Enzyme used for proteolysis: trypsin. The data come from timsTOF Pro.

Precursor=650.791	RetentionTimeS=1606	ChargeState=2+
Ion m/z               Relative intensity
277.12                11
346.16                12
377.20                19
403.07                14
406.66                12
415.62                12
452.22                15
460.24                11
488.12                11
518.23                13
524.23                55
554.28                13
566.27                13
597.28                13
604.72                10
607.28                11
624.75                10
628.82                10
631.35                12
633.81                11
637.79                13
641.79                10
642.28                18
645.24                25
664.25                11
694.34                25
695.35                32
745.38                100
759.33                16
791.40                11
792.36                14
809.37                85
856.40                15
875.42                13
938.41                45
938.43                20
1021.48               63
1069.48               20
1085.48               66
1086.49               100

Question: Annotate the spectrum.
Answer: 377.20 is y3, 460.24 is y4-CH4SO, 524.23 is y4, 607.28 is y10²⁺, 641.79 is parent-H2O²⁺, 642.28 is parent-NH3²⁺, 664.25 is b6, 694.34 is y6, 759.33 is b7-H2O, 809.37 is y7, 938.41 is y8, 1021.48 is y9-CH4SO, 1085.48 is y9

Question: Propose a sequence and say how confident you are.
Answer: SQFEDGIM[Oxidation]TEK
Conf.: 99%

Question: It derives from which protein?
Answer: Cytosolic phospholipase A2 zeta-like (LOC115194415, A0A673WMD8, Salmo trutta), residues 220 to 230.

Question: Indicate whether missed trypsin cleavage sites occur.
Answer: Zero missed sites.